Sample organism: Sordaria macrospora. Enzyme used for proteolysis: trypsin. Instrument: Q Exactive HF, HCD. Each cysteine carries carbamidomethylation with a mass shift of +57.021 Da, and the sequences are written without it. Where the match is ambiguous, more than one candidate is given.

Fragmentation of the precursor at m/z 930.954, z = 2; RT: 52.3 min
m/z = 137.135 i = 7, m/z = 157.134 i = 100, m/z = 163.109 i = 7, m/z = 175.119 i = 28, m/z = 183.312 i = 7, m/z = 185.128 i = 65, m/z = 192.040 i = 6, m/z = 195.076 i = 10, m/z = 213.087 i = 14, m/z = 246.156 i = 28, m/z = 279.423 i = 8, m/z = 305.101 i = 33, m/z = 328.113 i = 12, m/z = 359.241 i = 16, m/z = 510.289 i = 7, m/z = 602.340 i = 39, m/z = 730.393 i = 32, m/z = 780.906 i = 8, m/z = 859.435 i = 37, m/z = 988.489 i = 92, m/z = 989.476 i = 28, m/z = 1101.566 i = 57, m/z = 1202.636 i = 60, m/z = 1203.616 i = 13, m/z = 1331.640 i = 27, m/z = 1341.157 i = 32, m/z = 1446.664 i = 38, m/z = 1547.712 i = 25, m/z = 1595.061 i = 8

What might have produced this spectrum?
ALETDETLEEQGWLAR
Confidence: 99%

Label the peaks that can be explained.
mz,ion
157.13,a2
175.12,y1
185.13,b2
246.16,y2
359.24,y3
602.34,y5
730.39,y6
859.44,y7
988.49,y8
1101.57,y9
1202.64,y10
1331.64,y11
1446.66,y12
1547.71,y13

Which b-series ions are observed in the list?
b2.

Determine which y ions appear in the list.
y1, y2, y3, y5, y6, y7, y8, y9, y10, y11, y12 and y13.

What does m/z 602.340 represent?
m/z 602.340, ion y5, the last 5 residues (GWLAR), charge 1+.

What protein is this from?
Vacuolar protein sorting-associated protein 35 (SMACR_01064, A0A8S8ZM29), residues 568 to 583.